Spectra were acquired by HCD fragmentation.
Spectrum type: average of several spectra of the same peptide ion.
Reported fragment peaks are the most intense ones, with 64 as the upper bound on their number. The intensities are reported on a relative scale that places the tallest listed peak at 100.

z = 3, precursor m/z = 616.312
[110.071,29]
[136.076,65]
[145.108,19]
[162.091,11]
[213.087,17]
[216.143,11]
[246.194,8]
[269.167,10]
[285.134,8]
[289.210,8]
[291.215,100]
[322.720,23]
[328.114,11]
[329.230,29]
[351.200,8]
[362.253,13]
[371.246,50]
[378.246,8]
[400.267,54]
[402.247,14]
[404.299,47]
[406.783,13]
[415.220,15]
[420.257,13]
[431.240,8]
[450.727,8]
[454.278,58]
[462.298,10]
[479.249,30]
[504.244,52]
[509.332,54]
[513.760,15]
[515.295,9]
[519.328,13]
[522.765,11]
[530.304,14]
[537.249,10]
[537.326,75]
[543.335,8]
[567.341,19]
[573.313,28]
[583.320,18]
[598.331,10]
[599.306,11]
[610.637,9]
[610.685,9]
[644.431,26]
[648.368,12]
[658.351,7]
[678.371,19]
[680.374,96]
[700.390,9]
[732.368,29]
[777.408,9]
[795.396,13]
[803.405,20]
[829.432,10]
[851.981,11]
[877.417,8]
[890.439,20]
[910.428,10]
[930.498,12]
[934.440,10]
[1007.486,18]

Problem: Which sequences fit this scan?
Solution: [iTRAQ4plex]-AIAHYEQSADYYK[iTRAQ4plex] (99%)

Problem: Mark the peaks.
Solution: 291.215 = y1; 454.278 = y2; 732.368 = y4; 803.405 = y5; 890.439 = y6; 329.230 = b2; 400.267 = b3; 537.326 = b4; 269.167 = b4²⁺; 700.390 = b5; 829.432 = b6; 415.220 = b6²⁺; 479.249 = b7²⁺; 522.765 = b8²⁺; 513.760 = b8-H2O²⁺; 509.332 = a4; 610.637 = prec-NH3³⁺; 110.071 = imm(H); 136.076 = imm(Y); 145.108 = cleaved tag

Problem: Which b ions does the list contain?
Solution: b2, b3, b4, b5, b6, b7 and b8.